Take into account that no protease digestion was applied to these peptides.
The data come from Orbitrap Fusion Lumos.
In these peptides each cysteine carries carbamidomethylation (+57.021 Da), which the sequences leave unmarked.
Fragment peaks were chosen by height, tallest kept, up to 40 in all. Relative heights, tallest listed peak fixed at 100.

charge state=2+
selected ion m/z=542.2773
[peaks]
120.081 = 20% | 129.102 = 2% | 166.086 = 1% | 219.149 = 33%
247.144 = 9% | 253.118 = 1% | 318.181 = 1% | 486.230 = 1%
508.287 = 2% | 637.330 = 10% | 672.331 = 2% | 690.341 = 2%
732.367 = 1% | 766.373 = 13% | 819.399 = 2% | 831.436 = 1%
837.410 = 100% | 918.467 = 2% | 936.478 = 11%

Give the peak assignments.
* 166.086 = y1 +F
* 253.118 = y2 +S
* 508.287 = y4 +RV
* 637.330 = y5 +E
* 766.373 = y6 +E
* 837.410 = y7 +A
* 936.478 = y8 +V
* 247.144 = b2 +FV
* 318.181 = b3 +A
* 732.367 = b6 +EER
* 831.436 = b7 +V
* 918.467 = b8 +S
* 819.399 = y7-H2O
* 219.149 = a2
* 486.230 = internal AEER
* 120.081 = imm F

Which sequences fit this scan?
FVAEERVSF
Match probability: 99%